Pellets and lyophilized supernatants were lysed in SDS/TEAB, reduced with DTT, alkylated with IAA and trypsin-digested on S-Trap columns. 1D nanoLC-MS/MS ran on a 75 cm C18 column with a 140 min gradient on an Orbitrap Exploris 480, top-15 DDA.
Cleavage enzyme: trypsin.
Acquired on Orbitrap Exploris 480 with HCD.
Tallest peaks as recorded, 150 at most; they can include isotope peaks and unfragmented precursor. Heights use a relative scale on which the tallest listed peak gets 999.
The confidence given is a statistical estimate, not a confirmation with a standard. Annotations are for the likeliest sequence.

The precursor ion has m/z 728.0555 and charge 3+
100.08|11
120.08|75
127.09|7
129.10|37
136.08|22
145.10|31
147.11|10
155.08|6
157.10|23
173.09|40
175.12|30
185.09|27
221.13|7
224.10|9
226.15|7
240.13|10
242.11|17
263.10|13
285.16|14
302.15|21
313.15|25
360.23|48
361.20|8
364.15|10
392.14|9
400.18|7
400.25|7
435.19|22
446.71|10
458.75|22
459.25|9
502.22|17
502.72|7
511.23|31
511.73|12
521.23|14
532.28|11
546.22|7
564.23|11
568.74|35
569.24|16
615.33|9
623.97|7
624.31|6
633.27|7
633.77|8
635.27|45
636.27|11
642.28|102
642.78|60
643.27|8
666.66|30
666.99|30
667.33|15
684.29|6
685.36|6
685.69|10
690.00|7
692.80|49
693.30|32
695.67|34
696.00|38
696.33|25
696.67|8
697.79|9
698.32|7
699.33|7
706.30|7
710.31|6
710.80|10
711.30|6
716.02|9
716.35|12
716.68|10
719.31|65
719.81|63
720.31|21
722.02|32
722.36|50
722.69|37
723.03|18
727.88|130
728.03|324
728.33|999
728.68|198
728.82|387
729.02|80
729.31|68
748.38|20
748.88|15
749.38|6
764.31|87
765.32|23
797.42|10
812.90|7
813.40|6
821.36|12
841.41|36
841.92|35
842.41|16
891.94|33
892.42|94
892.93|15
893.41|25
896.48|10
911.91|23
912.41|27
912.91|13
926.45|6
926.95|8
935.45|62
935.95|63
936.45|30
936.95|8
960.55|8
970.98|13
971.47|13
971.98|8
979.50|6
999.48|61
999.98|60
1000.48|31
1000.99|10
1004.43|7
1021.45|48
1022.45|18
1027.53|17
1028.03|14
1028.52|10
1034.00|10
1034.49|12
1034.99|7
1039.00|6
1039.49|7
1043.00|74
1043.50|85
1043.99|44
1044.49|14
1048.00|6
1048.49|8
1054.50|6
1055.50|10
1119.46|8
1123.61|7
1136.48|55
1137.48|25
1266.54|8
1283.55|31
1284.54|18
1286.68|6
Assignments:
147.11: y1
960.55: y9
1123.61: y10
1286.68: y11
1027.53: y20^2
685.36: y20^3
226.15: b2
797.42: b9
896.48: b10
129.10: y1-18
136.08: immonium Y
685.69: y20^3 13C
1028.03: y20^2 13C
1028.52: y20^2 13C2
Putative IDs:
  KPTDGAAGVVYYTDKNVAGKK | 0.90
Mods: none | Molecular formula: C97H156N26O31 | Matched intensity: 3%
Probably mixed in: ATFDEKENC[+57.0215]WR, charge 2, m/z 728.32; its peaks: b2 173.09, y1 175.12, y2 361.20, b4 435.19, y3 521.23, b5 564.23, y4 635.27, y5 764.31, b7 821.36, y7 1021.45, y8 1136.48, y9 1283.55